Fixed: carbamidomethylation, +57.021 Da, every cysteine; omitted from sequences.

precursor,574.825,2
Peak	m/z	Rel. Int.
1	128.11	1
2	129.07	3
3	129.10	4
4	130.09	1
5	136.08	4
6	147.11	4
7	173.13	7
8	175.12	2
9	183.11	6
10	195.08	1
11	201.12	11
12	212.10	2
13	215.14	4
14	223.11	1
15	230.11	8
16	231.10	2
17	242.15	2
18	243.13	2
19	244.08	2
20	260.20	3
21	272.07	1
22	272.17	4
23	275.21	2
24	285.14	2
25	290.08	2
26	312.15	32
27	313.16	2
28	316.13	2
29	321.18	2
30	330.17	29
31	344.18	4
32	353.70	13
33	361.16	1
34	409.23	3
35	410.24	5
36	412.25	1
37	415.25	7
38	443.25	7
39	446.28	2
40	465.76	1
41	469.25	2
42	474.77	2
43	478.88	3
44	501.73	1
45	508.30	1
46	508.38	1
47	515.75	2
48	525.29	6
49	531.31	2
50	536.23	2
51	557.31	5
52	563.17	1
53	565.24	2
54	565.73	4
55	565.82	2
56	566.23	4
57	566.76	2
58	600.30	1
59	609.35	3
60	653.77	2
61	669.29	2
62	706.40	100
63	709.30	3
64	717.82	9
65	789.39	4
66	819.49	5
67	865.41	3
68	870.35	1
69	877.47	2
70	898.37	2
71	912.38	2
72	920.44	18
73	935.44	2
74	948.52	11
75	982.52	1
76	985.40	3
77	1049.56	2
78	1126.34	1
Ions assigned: 175.12 = y1 | 272.17 = y2 | 409.23 = y3 | 508.30 = y4 | 609.35 = y5 | 706.40 = y6 | 353.70 = y6++ | 819.49 = y7 | 410.24 = y7++ | 948.52 = y8 | 474.77 = y8++ | 1049.56 = y9 | 525.29 = y9++ | 201.12 = b2 | 330.17 = b3 | 443.25 = b4 | 877.47 = b8 | 465.76 = y8-H2O++ | 183.11 = b2-H2O | 312.15 = b3-H2O | 173.13 = a2 | 415.25 = a4 | 565.82 = prec-H2O++ | 215.14 = int(EI-CO) | 231.10 = int(TE) | 243.13 = int(EI) | 344.18 = int(TEI)
Candidates:
1. VTEIPTVHPR (firm)
Molecular formula: C51H85N15O15
Matched intensity: 67%
Bond coverage: 9 of 9
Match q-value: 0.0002
Protein's organism: Schizosaccharomyces pombe
Measured neutral mass: 1147.635 Da
Order taken from the database: none

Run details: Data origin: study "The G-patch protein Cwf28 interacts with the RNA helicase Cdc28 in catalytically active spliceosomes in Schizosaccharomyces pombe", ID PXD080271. The material is from Schizosaccharomyces pombe. Recorded for this sample: strain: h- cwf28-TAP::KanMX4; genotype: Cwf28 C-terminally TAP-tagged; material: tandem affinity purification eluate from cells; treatment: bait: Cwf28-TAP; medium: YE + 5S, 32 °C; extract: tandem affinity purification, tryptic digest. Enzymatic digestion was performed using trypsin. Setup: LTQ Orbitrap Elite, HCD.